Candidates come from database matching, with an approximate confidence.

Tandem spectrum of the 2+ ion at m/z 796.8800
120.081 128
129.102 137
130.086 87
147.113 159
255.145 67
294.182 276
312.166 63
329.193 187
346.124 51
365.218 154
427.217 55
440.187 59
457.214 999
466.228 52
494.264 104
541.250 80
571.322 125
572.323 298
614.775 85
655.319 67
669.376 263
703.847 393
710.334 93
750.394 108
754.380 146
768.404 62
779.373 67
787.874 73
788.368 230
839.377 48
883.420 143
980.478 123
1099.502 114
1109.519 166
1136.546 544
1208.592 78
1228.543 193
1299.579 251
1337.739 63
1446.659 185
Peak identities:
| m/z | ion |
|---|---|
| 120.081 | imm. F |
| 129.102 | y1-H2O |
| 130.086 | y1-NH3 |
| 147.113 | y1 |
| 294.182 | y2 |
| 346.124 | int ESE |
| 365.218 | y3 |
| 427.217 | int PTVE |
| 440.187 | b4-NH3 |
| 457.214 | b4 |
| 494.264 | y4 |
| 541.250 | b10-H2O++ |
| 614.775 | b11++ |
| 655.319 | b6 |
| 710.334 | y6 |
| 754.380 | b7 |
| 787.874 | parent-H2O++ |
| 788.368 | parent-NH3++ |
| 839.377 | y7 |
| 883.420 | b8 |
| 1099.502 | b10 |
| 1136.546 | y10 |
| 1228.543 | b11 |
| 1299.579 | b12 |
| 1446.659 | b13 |
Candidates, best first:
* [+43.0058]-ARADPTVESEEAFK, probability 99%
Modifications: carbamylation on the N-terminus
Precursor mass error: -1.5 ppm
Share of listed intensity explained: 68%
Bond coverage: 8 of 13
Protein match: Mortality factor 4-like protein 2 (MORF4L2, Q15014)
Residues: 103-116
Precursor neutral mass: 1591.745 Da
Residues the ladder does not order: A1-D4, P5-T6, S9-E10

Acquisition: Sample origin: Homo sapiens. The peptides result from digestion with trypsin. Precursors were fragmented using HCD.